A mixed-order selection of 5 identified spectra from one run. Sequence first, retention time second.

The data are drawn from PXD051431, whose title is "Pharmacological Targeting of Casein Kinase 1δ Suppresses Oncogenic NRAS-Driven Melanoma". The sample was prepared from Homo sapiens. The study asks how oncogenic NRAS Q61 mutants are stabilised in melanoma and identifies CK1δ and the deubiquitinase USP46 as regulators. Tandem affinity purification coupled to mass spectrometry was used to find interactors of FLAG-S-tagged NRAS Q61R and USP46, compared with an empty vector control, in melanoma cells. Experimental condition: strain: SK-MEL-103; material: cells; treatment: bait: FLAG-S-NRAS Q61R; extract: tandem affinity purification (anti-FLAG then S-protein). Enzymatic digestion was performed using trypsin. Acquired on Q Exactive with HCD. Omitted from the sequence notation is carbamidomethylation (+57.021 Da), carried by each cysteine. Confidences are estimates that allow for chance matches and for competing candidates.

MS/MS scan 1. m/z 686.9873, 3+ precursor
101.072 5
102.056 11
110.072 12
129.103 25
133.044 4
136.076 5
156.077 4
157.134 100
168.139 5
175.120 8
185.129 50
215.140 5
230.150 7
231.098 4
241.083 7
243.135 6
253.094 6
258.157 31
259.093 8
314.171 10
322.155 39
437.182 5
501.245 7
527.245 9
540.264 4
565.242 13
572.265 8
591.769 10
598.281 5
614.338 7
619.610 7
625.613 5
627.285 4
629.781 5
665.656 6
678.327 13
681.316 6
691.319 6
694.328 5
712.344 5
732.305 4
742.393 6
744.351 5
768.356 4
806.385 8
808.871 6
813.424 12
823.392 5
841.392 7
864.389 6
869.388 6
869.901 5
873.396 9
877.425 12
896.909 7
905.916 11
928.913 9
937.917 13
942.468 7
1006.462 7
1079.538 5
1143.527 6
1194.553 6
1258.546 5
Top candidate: ALEEETKN(+0.98)HEAQIQDM(+15.99)R, very strong
Fragment ions: imm(Q) at 101.072, imm(E) at 102.056, imm(H) at 110.072, a2 at 157.134, y1 at 175.120, b2 at 185.129, int LE-CO at 215.140, int TK at 230.150, int ET at 231.098, int EE-H2O at 241.083, int LE at 243.135, int N(+0.98)H at 253.094, y2-CH4SO at 258.157, int EE at 259.093, b3 at 314.171, y2 at 322.155, y3 at 437.182, y4-CH4SO at 501.245, b9++ at 527.245, y4 at 565.242, b5 at 572.265, b10++ at 591.769, y15+++ at 625.613, b11++ at 627.285, y10++ at 629.781, parent-CH4SO+++ at 665.656, y5 at 678.327, parent-NH3+++ at 681.316, b12++ at 691.319, y12++ at 744.351, y6 at 806.385, y13++ at 808.871, y7-CH4SO at 813.424, y14-CH4SO++ at 841.392, y14-H2O++ at 864.389, y14++ at 873.396, y7 at 877.425, y15-CH4SO++ at 905.916, y15-H2O++ at 928.913, y15++ at 937.917, y8-CH4SO at 942.468, y8 at 1006.462, y9 at 1143.527, y10-CH4SO at 1194.553, y10 at 1258.546
Retention time: 28.4 min

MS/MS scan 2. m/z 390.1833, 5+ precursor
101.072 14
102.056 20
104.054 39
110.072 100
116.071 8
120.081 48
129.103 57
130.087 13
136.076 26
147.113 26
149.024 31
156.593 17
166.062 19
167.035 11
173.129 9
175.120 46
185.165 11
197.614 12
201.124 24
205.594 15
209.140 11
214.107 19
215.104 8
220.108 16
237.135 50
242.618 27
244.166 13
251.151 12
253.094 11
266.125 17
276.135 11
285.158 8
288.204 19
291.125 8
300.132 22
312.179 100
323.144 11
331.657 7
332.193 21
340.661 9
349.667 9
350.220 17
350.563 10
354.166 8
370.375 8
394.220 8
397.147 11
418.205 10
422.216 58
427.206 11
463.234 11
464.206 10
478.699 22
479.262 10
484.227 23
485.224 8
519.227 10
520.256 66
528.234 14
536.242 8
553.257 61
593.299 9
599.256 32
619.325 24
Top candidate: VHLENM(+15.99)GSHDIVDGN(+0.98)HR, very strong
Fragment ions: imm(E) at 102.056, imm(M) at 104.054, imm(H) at 110.072, y2++ at 156.593, y1 at 175.120, y3-NH3++ at 205.594, a2 at 209.140, y3++ at 214.107, int VD at 215.104, b2 at 237.135, y4++ at 242.618, int HL at 251.151, int HD at 253.094, y5-H2O++ at 291.125, y5++ at 300.132, y2 at 312.179, y6-H2O++ at 340.661, y6++ at 349.667, b3 at 350.220, int GSHD at 397.147, y3 at 427.206, b4 at 479.262, y4 at 484.227, y5 at 599.256
Retention time: 28.4 min

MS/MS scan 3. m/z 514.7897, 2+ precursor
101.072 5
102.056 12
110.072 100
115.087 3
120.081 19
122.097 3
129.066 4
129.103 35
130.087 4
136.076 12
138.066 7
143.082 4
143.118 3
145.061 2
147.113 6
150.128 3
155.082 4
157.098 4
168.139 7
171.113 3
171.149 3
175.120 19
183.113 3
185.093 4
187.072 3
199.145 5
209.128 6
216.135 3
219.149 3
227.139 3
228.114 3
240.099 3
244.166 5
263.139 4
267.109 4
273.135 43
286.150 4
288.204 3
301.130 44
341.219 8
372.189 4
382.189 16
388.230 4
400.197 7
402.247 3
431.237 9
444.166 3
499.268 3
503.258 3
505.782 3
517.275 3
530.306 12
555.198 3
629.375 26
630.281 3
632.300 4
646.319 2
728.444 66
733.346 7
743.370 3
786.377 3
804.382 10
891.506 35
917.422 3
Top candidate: HYVVVGAQR, very strong
Fragment ions: imm(Q) at 101.072, imm(H) at 110.072, int GA at 129.066, int VG-CO at 129.103, imm(Y) at 136.076, int VG at 157.098, int VV-CO at 171.149, y1 at 175.120, int VV at 199.145, int YV at 263.139, a2 at 273.135, y2-NH3 at 286.150, b2 at 301.130, b3-H2O at 382.189, b3 at 400.197, y4 at 431.237, b4 at 499.268, parent-H2O++ at 505.782, y5 at 530.306, y6 at 629.375, y7 at 728.444, y8 at 891.506
Retention time: 26.3 min

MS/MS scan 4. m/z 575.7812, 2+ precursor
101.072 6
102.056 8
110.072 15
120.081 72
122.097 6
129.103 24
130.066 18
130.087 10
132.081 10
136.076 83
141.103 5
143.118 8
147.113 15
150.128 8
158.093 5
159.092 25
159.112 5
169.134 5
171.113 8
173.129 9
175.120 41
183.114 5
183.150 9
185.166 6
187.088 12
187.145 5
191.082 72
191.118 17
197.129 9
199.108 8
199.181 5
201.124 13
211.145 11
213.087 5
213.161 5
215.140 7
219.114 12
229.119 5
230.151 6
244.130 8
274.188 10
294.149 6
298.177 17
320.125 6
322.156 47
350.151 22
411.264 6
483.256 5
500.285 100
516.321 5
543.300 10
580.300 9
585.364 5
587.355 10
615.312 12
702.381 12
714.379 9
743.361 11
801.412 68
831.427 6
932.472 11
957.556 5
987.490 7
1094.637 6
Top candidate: YWSVDPLDR, very strong
Fragment ions: imm(Y) at 136.076, y1-NH3 at 158.093, imm(W) at 159.092, y1 at 175.120, int PL-CO at 183.150, int LD-CO at 201.124, int PL at 211.145, int DP at 213.087, int LD at 229.119, a2 at 322.156, b2 at 350.151, y4-NH3 at 483.256, y4 at 500.285, y5 at 615.312, y6 at 714.379, y7 at 801.412, y8 at 987.490
Retention time: 60.1 min

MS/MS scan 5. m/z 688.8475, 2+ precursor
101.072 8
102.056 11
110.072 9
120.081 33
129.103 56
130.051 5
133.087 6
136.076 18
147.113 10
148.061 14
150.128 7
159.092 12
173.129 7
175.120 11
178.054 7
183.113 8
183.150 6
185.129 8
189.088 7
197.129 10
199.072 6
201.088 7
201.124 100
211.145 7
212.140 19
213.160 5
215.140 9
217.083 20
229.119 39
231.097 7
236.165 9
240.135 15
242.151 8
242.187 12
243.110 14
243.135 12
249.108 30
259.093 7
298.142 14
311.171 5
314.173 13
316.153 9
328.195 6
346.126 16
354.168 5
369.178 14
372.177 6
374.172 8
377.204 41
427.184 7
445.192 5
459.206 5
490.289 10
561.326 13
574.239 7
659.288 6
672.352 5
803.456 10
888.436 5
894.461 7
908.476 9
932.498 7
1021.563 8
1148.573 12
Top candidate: DLSEELEALKTE, very strong
Fragment ions: imm(E) at 102.056, y1-H2O at 130.051, y1 at 148.061, int AL at 185.129, int SE-CO at 189.088, int SE-H2O at 199.072, int EA at 201.088, a2 at 201.124, int EL-CO at 215.140, int SE at 217.083, b2 at 229.119, y2-H2O at 231.097, int LK at 242.187, int EL at 243.135, y2 at 249.108, int EE at 259.093, b3-H2O at 298.142, int LEA at 314.173, b3 at 316.153, int SEE at 346.126, int EEL-H2O at 354.168, int EEL at 372.177, y3 at 377.204, b4-H2O at 427.184, b4 at 445.192, y4 at 490.289, y5 at 561.326, b5 at 574.239, y7 at 803.456, y8 at 932.498, y10 at 1148.573
Retention time: 70.6 min